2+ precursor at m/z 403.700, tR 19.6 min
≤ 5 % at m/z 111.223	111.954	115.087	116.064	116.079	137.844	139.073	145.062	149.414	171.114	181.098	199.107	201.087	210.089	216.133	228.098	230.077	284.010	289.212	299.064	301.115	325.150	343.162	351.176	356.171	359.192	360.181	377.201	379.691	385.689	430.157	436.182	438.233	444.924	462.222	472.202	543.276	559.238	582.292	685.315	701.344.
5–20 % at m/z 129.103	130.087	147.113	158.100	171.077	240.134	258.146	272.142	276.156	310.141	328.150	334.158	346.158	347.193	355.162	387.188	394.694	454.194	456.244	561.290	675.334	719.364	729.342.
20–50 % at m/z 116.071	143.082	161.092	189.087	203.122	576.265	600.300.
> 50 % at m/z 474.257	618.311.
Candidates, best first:
1) STGSPTEK (confidence 99%)
Calculated mass: 805.3818 Da | From protein: Carbohydrate sulfotransferase 9 (CHST9, Q7L1S5) | Residues the ladder does not order: none
Fragment ions: y1 +K at 147.113, y2 +E at 276.156, y3 +T at 377.201, y4 +P at 474.257, y5 +S at 561.290, y6 +G at 618.311, y7 +T at 719.364, y7^2 at 360.181, b2 +ST at 189.087, y1-H2O at 129.103, y1-NH3 at 130.087, y2-H2O at 258.146, y3-H2O at 359.192, y4-H2O at 456.244, y5-H2O at 543.276, y5-H2O^2 at 272.142, y6-H2O at 600.300, y7-H2O at 701.344, y7-H2O^2 at 351.176, b2-H2O at 171.077, b3-H2O at 228.098, a2 at 161.092, p-H2O^2 at 394.694, internal GS at 145.062, internal PT-CO at 171.114, internal PT-H2O at 181.098, internal PT at 199.107, internal PTE-H2O at 310.141, internal PTE at 328.150, internal TGSP at 343.162

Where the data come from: Organism: Homo sapiens. Proteins were proteolysed with trypsin. Frag. method: HCD.